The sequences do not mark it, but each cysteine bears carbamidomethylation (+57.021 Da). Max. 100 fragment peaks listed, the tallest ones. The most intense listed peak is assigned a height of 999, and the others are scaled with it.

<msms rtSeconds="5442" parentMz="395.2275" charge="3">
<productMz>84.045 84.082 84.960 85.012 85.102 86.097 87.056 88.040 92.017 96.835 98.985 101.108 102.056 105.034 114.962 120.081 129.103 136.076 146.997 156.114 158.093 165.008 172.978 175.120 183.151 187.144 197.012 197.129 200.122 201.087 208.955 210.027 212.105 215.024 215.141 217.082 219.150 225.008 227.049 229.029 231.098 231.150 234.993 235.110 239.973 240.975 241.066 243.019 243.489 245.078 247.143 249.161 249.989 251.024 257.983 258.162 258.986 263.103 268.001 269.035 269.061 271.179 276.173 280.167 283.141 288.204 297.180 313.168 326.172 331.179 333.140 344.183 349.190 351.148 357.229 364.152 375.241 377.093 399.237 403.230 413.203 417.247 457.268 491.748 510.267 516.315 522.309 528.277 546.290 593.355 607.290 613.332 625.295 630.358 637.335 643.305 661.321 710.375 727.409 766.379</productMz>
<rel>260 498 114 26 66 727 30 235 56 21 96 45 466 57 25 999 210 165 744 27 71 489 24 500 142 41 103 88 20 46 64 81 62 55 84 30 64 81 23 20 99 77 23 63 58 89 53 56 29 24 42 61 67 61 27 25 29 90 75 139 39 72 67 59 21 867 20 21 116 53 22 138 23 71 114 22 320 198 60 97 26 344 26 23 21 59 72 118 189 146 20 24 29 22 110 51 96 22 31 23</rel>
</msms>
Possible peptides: {"ITELPNLDIR": 0.99}
Molecular formula: C52H90N14O17
Calculated mass: 1182.6608 Da
Error: -0.1 ppm
Explained intensity: 33%
Cleavages seen: 8 of 9
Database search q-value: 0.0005
Observed mass: 1182.661 Da
Assigned peaks: 175.120 = y1, 288.204 = y2, 403.230 = y3, 516.315 = y4, 630.358 = y5, 727.409 = y6, 215.141 = b2, 344.183 = b3, 457.268 = b4, 158.093 = y1-17, 271.179 = y2-17, 613.332 = y5-17, 197.129 = b2-18, 326.172 = b3-18, 187.144 = a2, 84.045 = immonium E-18, 86.097 = immonium L/I, 87.056 = immonium N, 88.040 = immonium D, 102.056 = immonium E
Likely interfering peptide: KFVFDEELR [z=3] - 276.173 = b2, 375.241 = b3, 417.247 = y3, 522.309 = b4, 546.290 = y4, 637.335 = b5, 661.321 = y5, 766.379 = b6

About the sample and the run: Digested with trypsin. MS used: Q Exactive.